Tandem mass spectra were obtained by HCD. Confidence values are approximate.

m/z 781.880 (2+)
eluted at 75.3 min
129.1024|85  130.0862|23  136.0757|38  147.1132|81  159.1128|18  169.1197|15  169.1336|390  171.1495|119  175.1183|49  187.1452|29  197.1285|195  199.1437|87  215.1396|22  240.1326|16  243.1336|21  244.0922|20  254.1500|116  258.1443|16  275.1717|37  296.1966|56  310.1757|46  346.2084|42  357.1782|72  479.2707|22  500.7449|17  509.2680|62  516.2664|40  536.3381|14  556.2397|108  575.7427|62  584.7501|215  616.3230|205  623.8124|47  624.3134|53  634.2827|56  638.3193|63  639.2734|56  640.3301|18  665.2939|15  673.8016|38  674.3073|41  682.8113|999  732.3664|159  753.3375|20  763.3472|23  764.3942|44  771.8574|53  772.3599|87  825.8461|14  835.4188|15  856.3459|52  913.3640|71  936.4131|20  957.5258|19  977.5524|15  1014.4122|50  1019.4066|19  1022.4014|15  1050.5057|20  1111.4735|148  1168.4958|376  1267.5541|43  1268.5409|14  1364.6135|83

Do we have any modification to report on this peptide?
Yes, record carbamidomethylation on C8.

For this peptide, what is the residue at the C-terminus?
Lysine [K].

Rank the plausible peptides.
1) VVPVGPTC(+57.02)DEYAQK (confidence 0.99)

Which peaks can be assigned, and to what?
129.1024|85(y1-H2O)  130.0862|23(y1-NH3)  136.0757|38(Y immonium)  147.1132|81(y1)  159.1128|18(?)  169.1197|15(?)  169.1336|390(internal-VP-CO)  171.1495|119(a2)  175.1183|49(?)  187.1452|29(?)  197.1285|195(internal-VP)  199.1437|87(b2)  215.1396|22(?)  240.1326|16(?)  243.1336|21(?)  244.0922|20(?)  254.1500|116(internal-PVG)  258.1443|16(y2-NH3)  275.1717|37(y2)  296.1966|56(b3)  310.1757|46(?)  346.2084|42(y3)  357.1782|72(?)  479.2707|22(?)  500.7449|17(?)  509.2680|62(y4)  516.2664|40(?)  536.3381|14(?)  556.2397|108(y9++)  575.7427|62(y10-H2O++)  584.7501|215(y10++)  616.3230|205(?)  623.8124|47(?)  624.3134|53(?)  634.2827|56(y11++)  638.3193|63(y5)  639.2734|56(?)  640.3301|18(?)  665.2939|15(?)  673.8016|38(y12-H2O++)  674.3073|41(y12-NH3++)  682.8113|999(y12++)  732.3664|159(?)  753.3375|20(y6)  763.3472|23(?)  764.3942|44(?)  771.8574|53(?)  772.3599|87(?)  825.8461|14(?)  835.4188|15(?)  856.3459|52(?)  913.3640|71(y7)  936.4131|20(?)  957.5258|19(?)  977.5524|15(?)  1014.4122|50(y8)  1019.4066|19(?)  1022.4014|15(?)  1050.5057|20(?)  1111.4735|148(y9)  1168.4958|376(y10)  1267.5541|43(y11)  1268.5409|14(?)  1364.6135|83(y12)

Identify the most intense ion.
m/z 682.8113 corresponds to y12++, i.e. the last 12 residues (PVGPTCDEYAQK), charge 2+.